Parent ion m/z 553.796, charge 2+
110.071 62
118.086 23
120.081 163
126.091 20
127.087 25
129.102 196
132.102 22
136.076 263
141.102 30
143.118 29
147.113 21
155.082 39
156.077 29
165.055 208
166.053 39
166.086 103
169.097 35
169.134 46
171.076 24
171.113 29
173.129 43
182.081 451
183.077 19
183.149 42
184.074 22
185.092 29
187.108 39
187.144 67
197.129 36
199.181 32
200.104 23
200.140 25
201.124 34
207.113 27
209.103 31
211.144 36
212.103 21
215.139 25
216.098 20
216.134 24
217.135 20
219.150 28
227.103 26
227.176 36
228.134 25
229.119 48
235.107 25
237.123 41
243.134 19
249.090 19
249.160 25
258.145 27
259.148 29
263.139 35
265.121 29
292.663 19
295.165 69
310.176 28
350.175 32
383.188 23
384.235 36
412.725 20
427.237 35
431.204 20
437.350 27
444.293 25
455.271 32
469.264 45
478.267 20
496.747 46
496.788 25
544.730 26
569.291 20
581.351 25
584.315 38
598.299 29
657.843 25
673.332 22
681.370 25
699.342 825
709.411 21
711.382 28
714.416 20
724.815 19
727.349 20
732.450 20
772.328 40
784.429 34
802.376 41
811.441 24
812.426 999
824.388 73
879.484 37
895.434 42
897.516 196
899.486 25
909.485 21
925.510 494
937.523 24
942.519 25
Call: RVQAEDLLY
P(correct): 0.99
Next best: none found
Modified residues: none; Elemental formula: C49H79N13O16; Theoretical neutral mass: 1105.5768 Da; Matched intensity: 56%; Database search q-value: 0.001; Protein match: Phosphatidylinositol 3-kinase regulatory subunit gamma (PIK3R3, Q92569); Location: 365-373; Species: Homo sapiens; Precursor neutral mass: 1105.577 Da; Order not shown by the fragments: R1-Q3
Peak annotations: 182.081 [y1]; 295.165 [y2]; 384.235 [b3]; 455.271 [b4]; 584.315 [b5]; 292.663 [b5(2+)]; 699.342 [b6]; 350.175 [b6(2+)]; 812.426 [b7]; 925.510 [b8]; 784.429 [a7]; 897.516 [a8]; 199.181 [int LL-CO]; 200.104 [int QA]; 200.140 [int VQ-CO]; 201.124 [int DL-CO]; 227.176 [int LL]; 228.134 [int VQ]; 229.119 [int DL]; 136.076 [immonium Y]

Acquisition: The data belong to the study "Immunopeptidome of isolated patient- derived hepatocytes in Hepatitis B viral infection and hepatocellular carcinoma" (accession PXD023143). The sample originates from Homo sapiens. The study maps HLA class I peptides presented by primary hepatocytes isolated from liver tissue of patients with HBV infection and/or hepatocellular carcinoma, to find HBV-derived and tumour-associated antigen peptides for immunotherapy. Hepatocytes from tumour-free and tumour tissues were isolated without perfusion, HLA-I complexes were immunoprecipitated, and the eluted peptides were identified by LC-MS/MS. Recorded for this sample: extract: HLA-I bound peptides (immunoprecipitation). The spectra come from peptides that were not subjected to protease digestion. Acquisition details: instrument Orbitrap Fusion Lumos, fragmentation HCD.